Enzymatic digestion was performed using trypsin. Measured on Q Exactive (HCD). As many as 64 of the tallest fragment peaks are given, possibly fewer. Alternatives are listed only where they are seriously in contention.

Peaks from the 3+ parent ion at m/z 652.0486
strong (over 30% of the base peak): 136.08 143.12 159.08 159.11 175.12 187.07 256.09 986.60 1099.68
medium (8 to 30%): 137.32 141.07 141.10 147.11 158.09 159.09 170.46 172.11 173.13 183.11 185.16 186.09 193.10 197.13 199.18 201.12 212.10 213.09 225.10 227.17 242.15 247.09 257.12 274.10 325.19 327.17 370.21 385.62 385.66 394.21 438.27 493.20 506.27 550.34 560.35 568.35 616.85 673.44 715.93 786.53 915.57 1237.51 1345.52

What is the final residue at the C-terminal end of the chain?
It is arginine (R).

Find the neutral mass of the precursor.
Evaluating 3 × (m/z − 1.00728) gives 1953.124 Da.

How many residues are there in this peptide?
The peptide is 19 residues long.

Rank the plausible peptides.
1) GESVQGALILAELLSAVKR, 99%

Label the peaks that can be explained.
158.09 is y1-NH3+, 159.08 is a2+, 175.12 is y1+, 187.07 is b2+, 242.15 is int GAL, 256.09 is b3-H2O+, 257.12 is int QGA, 274.10 is b3+, 370.21 is int QGAL, 550.34 is y10++, 560.35 is y5+, 673.44 is y6+, 786.53 is y7+, 915.57 is y8+, 986.60 is y9+, 1099.68 is y10+

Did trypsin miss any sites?
Missed sites: 1, after K18.

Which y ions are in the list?
y1, y5, y6, y7, y8, y9 and y10.